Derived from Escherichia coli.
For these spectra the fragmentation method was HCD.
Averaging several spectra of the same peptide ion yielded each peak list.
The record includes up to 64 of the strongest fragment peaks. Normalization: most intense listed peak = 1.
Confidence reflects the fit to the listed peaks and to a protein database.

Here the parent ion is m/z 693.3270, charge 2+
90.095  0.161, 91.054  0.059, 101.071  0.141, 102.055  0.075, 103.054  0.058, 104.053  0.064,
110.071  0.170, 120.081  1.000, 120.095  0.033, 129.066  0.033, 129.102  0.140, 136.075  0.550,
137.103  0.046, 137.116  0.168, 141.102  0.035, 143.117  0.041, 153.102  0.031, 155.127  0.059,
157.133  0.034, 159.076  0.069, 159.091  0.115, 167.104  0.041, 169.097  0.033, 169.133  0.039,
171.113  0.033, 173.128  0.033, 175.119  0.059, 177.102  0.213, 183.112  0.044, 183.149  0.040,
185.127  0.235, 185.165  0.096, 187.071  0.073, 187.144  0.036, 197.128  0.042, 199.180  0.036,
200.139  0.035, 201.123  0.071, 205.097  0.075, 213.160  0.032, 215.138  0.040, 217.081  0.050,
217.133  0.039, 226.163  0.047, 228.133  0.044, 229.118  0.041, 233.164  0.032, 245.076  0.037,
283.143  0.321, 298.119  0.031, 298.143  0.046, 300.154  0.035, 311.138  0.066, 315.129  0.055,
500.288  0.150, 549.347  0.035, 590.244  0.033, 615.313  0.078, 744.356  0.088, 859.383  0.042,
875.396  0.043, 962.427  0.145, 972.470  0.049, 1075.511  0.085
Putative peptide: FYLSMEDALMR[Label:13C(6)15N(4)] [0.99]
Chemical formula: C55[13C]6H94N10[15N]4O18S2
Theoretical neutral mass: 1384.6395 Da
Share of listed intensity explained: 55%
Backbone bonds with an ion: 7 of 10
Taxon: Escherichia coli
Peak annotations: 102.055 -> immonium E; 104.053 -> immonium M; 120.081 -> immonium F; 136.075 -> immonium Y; 159.076 -> internal DA-CO; 173.128 -> internal LS-CO; 183.112 -> internal LS-H2O; 185.127 -> y_1; 187.071 -> internal DA; 201.123 -> internal LS; 217.081 -> internal ED-CO; 245.076 -> internal ED; 283.143 -> a_2; 300.154 -> internal DAL; 311.138 -> b_2; 500.288 -> y_4; 615.313 -> y_5; 744.356 -> y_6; 875.396 -> y_7; 962.427 -> y_8; 1075.511 -> y_9